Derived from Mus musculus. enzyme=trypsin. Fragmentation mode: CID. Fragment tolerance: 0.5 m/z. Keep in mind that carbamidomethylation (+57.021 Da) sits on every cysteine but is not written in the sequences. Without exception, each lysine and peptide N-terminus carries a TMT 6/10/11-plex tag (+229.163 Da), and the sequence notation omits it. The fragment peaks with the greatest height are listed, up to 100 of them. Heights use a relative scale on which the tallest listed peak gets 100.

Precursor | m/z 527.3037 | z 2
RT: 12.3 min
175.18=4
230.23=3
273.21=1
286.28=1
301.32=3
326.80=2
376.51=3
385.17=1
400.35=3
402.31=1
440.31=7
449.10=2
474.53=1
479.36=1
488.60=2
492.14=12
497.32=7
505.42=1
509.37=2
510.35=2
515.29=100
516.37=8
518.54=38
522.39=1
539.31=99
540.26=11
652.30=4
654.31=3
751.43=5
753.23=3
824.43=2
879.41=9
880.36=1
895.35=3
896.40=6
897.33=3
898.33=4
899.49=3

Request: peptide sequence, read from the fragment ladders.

A precursor at m/z 527.3037 with charge 2+ means a neutral mass of 1052.593 Da.

y ladder, read from the C-terminal end, beginning with water plus a proton (19.018):
y1 175.18: +156.16 = R
y3 402.31: +227.13 = a gap (could be A + R, or L/I + N, or Q + V, in either order)
y4 539.31: +137.00 = H
y5 654.31: +115.00 = D
y6 753.23: +98.92 = V
The gap from the last y ion to the whole peptide (MH+) is 300.37, which corresponds to A with the terminal +229.16

b series, N-terminal residue first, counted from a proton (1.007):
b1 301.32: +300.31 = A with the terminal +229.16
b2 400.35: +99.03 = V
b3 515.29: +114.94 = D
b4 652.30: +137.01 = H
b5 751.43: +99.13 = V
b6 879.41: +127.98 = Q
Delta (MH+ - H2O - last b): 156.18 = R

The peptide that matches is AVDHVQR, with a calculated mass of 1052.593 Da.

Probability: 0.99
Fragment ions:
- 515.29: b3
- 539.31: y4
- 518.54: prec-H2O²⁺
- 540.26: y4 isotope
- 879.41: b6
- 516.37: b3 isotope
- 497.32: b3-H2O
- 751.43: b5
- 175.18: y1
- 652.30: b4
- 301.32: b1
- 753.23: y6
- 400.35: b2
- 654.31: y5
- 880.36: b6 isotope
- 402.31: y3